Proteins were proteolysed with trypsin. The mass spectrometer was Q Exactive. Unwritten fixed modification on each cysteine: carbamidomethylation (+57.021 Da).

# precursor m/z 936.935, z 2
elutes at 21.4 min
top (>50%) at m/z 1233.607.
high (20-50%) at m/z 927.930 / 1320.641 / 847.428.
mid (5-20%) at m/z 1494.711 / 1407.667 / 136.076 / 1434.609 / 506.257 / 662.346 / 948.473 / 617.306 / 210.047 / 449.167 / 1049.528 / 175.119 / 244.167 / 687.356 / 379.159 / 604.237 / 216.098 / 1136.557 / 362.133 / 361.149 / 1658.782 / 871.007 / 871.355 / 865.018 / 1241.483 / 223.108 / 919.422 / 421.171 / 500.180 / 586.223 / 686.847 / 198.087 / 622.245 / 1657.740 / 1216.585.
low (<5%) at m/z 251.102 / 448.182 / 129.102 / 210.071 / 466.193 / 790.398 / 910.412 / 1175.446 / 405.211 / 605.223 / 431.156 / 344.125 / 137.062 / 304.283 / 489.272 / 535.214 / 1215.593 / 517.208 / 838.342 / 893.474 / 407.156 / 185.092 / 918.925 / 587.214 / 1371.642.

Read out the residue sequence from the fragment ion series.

The neutral mass of the precursor (m/z 936.935, 2+) is 1871.855 Da.

Here is the y series, read from the C-terminus and starting from water plus a proton (19.018):
y1 175.119: +156.101 = R
y3 405.211: +230.092 = a gap that fits E + T, or M + V (order open)
y4 506.257: +101.046 = T
y? 662.346: +156.089 = a gap that fits R, or G + V (order open)
y? 790.398: +128.052 = Q
y? 847.428: +57.030 = G
y? 948.473: +101.045 = T
y? 1049.528: +101.055 = T
y? 1136.557: +87.029 = S
y? 1233.607: +97.050 = P
y? 1320.641: +87.034 = S
y? 1407.667: +87.026 = S
y? 1494.711: +87.044 = S
Subtract the last y ion from the whole peptide (MH+): 378.15 = a gap of unknown composition

b series read N-terminus first; origin at a proton (1.007):
b2 216.098: +215.091 = a gap that fits N + T, or Q + S (order open)
b3 379.159: +163.061 = Y
b4 466.193: +87.034 = S

Result: [215.091 Da]YSSSPSTTGQ[156.089 Da]T[230.092 Da]R, incomplete where a mass is shown.

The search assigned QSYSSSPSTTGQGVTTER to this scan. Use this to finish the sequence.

Gap 215.091 -> QS (215.091)
Gap 156.089 -> GV (156.090)
Gap 230.092 -> TE (230.090)
Whole peptide: calculated 1871.850 Da, measured 1871.855.

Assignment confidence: high, 99%
Fragment annotation: 136.08 imm. Y; 175.12 y1; 185.09 int. SP; 198.09 b2-H2O; 216.10 b2; 223.11 int. SY-CO; 251.10 int. SY; 361.15 b3-H2O; 362.13 b3-NH3; 379.16 b3; 405.21 y3; 448.18 b4-H2O; 449.17 b4-NH3; 466.19 b4; 506.26 y4; 535.21 b5-H2O; 617.31 y12(2+); 622.25 b6-H2O; 662.35 y6; 790.40 y7; 847.43 y8; 927.93 precursor-H2O(2+); 948.47 y9; 1049.53 y10; 1136.56 y11; 1215.59 y12-H2O; 1216.59 y12-NH3; 1233.61 y12; 1320.64 y13; 1407.67 y14; 1494.71 y15